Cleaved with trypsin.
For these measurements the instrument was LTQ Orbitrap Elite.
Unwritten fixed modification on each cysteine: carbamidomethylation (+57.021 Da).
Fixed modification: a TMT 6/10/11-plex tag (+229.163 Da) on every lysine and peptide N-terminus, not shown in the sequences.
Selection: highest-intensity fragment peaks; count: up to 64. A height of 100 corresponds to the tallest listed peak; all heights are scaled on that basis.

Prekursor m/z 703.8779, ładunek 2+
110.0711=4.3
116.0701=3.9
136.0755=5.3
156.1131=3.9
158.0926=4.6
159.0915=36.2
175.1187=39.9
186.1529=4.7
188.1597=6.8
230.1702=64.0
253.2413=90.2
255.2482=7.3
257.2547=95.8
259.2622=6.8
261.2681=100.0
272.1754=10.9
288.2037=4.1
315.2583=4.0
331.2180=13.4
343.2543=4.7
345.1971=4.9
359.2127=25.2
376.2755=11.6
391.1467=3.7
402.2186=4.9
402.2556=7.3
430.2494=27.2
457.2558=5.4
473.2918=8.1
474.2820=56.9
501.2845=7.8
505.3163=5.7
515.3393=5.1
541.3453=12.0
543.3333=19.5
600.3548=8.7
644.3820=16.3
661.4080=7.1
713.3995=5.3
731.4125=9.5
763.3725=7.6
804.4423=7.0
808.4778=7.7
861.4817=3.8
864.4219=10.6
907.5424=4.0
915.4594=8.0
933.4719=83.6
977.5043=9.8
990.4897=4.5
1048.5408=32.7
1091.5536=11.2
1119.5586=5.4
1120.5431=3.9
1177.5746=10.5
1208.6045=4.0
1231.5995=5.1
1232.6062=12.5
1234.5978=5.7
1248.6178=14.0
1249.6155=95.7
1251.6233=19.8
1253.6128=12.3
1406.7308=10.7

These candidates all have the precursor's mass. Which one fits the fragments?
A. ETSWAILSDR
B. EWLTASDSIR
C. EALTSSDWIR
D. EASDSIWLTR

The answer is C, EALTSSDWIR.

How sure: 0.99
Explained peaks: 933.4719 = b7; 230.1702 = cleaved tag; 474.2820 = y3; 175.1187 = y1; 159.0915 = Imm-W; 1048.5408 = y9; 430.2494 = b2; 359.2127 = b1; 543.3333 = b3; 644.3820 = b4; 331.2180 = a1; 1091.5536 = a8; 864.4219 = y7; 977.5043 = y8; 731.4125 = b5; 915.4594 = b7-18; 763.3725 = y6; 402.2556 = a2; 457.2558 = y3-17; 1119.5586 = b8; 713.3995 = b5-18; 515.3393 = a3; 158.0926 = y1-17; 288.2037 = y2; 391.1467 = internal-TSSD
Looks chimeric with: DGVVFGVEK (2+, m/z 704.42): 376.2755 = y1; 402.2186 = b2; 501.2845 = b3; 505.3163 = y2; 600.3548 = b4; 661.4080 = y4; 804.4423 = b6; 808.4778 = y5; 907.5424 = y6